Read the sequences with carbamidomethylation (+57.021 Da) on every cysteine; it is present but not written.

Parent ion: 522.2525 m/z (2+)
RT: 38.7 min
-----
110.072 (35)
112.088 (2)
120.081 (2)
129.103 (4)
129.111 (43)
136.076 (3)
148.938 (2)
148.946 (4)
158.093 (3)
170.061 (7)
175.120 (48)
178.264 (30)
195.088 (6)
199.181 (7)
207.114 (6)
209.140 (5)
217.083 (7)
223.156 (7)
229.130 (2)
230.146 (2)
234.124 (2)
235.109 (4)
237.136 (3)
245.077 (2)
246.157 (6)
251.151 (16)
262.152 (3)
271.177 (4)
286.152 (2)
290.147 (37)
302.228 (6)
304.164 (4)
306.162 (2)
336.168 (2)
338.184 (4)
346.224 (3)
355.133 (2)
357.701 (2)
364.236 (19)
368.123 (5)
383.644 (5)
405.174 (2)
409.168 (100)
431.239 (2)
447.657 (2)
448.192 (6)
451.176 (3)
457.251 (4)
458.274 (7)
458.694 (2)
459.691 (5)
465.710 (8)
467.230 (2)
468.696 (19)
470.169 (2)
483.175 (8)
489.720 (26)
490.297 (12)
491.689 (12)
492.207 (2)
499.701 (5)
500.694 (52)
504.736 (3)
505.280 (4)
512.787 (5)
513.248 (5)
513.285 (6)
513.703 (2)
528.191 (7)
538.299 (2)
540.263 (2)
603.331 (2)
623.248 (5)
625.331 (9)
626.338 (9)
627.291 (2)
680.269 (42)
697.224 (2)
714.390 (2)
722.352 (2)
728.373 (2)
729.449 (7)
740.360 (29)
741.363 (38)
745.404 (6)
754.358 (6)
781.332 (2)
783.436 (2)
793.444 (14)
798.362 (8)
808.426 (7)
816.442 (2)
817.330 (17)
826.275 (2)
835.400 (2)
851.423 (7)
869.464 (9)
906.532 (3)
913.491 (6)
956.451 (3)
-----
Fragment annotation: y7^2+ (409.168), y1 (175.120), y6 (680.269), y2 (290.147), Imm-H (110.072), b3 (364.236), y7 (817.330), y8^2+ (465.710), a2 (199.181), b7 (754.358), prec-H2O^2+ (513.248), y5 (623.248), y1-NH3 (158.093), b3-H2O (346.224), y4 (492.207), y3 (405.174), Imm-R-NH3 (112.088)
Proposed sequence: LLHGMSN(+0.98)DR
ID confidence: secure, 99%
Precursor mass error: +3.7 ppm | Explained intensity: 37% | Bond coverage: 8 of 8 | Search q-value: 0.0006 | Protein match: Magnesium transporter MgtE (mgtE, Q2KAL9) | Organism: Rhizobium etli | Order not shown by the fragments: none

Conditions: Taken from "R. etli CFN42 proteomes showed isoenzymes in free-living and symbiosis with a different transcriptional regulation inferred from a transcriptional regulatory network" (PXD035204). Sample origin: Rhizobium etli CFN 42. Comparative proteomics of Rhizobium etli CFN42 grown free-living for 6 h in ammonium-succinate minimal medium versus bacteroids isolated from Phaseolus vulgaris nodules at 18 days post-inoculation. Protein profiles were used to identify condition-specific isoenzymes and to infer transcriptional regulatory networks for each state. Recorded for this sample: strain: CFN42; material: bacteroids from root nodules; setting: symbiosis with Phaseolus vulgaris; time: 18 days post-inoculation. The enzyme used for digestion was trypsin. The mass spectrometer used was LTQ, with HCD as the fragmentation method.